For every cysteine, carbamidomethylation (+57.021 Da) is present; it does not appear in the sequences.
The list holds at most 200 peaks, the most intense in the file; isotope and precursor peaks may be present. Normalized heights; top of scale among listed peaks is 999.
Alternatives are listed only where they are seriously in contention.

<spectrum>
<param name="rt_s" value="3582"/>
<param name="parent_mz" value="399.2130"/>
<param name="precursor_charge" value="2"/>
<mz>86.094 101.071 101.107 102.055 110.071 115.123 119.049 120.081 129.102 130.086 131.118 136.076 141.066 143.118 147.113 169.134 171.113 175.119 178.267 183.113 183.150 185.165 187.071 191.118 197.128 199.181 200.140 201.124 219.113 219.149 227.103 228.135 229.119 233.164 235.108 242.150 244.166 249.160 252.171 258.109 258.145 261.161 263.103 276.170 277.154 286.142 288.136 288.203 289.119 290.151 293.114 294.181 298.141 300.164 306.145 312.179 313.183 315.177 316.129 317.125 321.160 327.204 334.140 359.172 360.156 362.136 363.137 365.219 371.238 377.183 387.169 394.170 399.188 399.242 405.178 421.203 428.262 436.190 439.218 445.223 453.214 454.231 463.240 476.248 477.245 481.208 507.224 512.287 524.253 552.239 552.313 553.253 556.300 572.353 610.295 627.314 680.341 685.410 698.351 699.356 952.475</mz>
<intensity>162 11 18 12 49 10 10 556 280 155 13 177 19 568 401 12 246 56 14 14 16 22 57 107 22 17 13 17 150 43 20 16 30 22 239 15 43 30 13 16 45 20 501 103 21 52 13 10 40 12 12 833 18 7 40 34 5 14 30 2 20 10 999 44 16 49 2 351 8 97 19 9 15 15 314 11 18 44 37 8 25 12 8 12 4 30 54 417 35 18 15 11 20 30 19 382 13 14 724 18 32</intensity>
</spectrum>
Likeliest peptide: VADFAFK, very high
Molecular formula: C39H56N8O10 | Precursor mass error: -0.6 ppm | Matched intensity: 80% | Cleavages seen: 6 of 6 | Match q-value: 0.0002 | Residues whose order the peaks leave open: none
Matched peaks:
101.107  imm. K
120.081  imm. F
129.102  y1-H2O
130.086  y1-NH3
143.118  a2
147.113  y1
171.113  b2
187.071  int AD
191.118  int FA-CO
219.113  int FA
235.108  int DF-CO
258.145  a3
263.103  int DF
276.170  y2-H2O
277.154  y2-NH3
286.142  b3
294.181  y2
334.140  int ADF
365.219  y3
405.178  int ADFA
481.208  int DFAF
512.287  y4
627.314  y5
680.341  y6-H2O
698.351  y6
699.356  y6 13C

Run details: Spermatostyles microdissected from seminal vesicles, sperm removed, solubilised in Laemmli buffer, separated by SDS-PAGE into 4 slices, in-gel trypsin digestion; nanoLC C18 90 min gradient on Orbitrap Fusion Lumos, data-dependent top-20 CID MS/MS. Sample conditions: organism: Cuerna striata; material: spermatostyles (pooled from several males); extract: SDS-PAGE gel slice, in-gel tryptic digest; fraction: gel slice 3. Digestion was done with trypsin. Data acquired on Orbitrap Fusion Lumos.